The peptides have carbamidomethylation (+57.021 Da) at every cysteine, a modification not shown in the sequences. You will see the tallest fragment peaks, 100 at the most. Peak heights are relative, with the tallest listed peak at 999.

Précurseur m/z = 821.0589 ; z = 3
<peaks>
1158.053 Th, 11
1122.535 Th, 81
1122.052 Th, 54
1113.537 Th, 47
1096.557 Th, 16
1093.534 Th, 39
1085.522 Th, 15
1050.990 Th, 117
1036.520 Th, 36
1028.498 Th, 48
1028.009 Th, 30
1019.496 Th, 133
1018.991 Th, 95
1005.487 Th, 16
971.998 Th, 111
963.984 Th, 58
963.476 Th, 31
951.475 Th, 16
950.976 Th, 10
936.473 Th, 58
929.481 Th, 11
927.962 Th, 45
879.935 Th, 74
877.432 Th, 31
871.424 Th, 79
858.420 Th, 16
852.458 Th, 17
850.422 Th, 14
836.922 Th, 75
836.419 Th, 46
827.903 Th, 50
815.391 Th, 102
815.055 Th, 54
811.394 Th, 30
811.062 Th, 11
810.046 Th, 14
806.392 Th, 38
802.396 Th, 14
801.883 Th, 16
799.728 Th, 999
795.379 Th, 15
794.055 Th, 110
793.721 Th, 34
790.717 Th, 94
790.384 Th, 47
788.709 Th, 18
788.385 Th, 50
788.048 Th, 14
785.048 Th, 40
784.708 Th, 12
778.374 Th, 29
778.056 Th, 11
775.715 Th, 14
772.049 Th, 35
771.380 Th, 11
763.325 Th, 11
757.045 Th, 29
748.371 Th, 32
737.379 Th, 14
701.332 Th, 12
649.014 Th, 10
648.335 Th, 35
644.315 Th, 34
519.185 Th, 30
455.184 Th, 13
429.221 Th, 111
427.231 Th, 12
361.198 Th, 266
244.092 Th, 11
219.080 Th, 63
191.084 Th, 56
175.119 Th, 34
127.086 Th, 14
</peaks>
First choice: M(+15.99)AGNEALSPTSPFREGRPGEWR
Reliability: 0.99
Formula: C105H161N33O34S
Share of listed intensity explained: 68%
Protein: Proline and serine-rich protein 2 (PROSER2, Q86WR7)
Residues: 205-226
Order not fixed by the main ion series: P9-T10, S11-E15, G16-R17, P18-E20
Labelled peaks:
* 799.728 = precursor-CH4SO+++
* 361.198 = y2
* 1050.990 = b20++
* 429.221 = y7++
* 971.998 = y17++
* 815.391 = precursor-NH3+++
* 871.424 = y15-NH3++
* 836.922 = y14++ isotope
* 879.935 = y15++
* 219.080 = b2
* 963.984 = y17-NH3++ isotope
* 936.473 = y16++
* 191.084 = a2
* 815.055 = precursor-H2O+++
* 1122.052 = y20++
* 827.903 = y14-NH3++
* 1113.537 = y20-NH3++
* 836.419 = y14++
* 927.962 = y16-NH3++
* 1093.534 = y19++
* 1036.520 = y18++
* 772.049 = y21+++
* 644.315 = y5
* 175.119 = y1
* 748.371 = y20+++
* 963.476 = y17-NH3++
* 519.185 = b5
* 1028.009 = y18-NH3++
* 737.379 = y12++

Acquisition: The specimen is from Homo sapiens. Digestion was done with trypsin. Fragmentation technique: HCD.